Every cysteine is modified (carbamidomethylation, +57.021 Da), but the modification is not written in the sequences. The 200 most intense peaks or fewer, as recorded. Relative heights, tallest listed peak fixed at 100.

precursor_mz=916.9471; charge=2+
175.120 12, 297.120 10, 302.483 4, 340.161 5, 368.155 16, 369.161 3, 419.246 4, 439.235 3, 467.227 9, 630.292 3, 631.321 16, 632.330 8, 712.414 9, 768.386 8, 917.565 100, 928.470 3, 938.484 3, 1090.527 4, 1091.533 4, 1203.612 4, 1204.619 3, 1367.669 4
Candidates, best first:
1. [Gln->pyro-Glu]-QGAGAVYLNAHHPDIMR [99%]
PTMs: cyclisation to pyroglutamate on the N-terminus
Theoretical neutral mass: 1831.8788 Da
Share of listed intensity explained: 48%
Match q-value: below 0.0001
Measured neutral mass: 1831.880 Da
Peak annotations: 175.120: y1, 297.120: b4, 340.161: a5, 368.155: b5, 369.161: b5 isotope, 419.246: y3, 439.235: a6, 467.227: b6, 630.292: b7, 631.321: y5, 632.330: y5 isotope, 768.386: y6, 1090.527: y9, 1091.533: y9 isotope, 1203.612: y10, 1204.619: y10 isotope

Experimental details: The specimen is from Microbacterium sp. Recorded for this sample: strain: HG3. Enzymatic digestion was performed using trypsin. Instrument for these spectra: Q Exactive HF.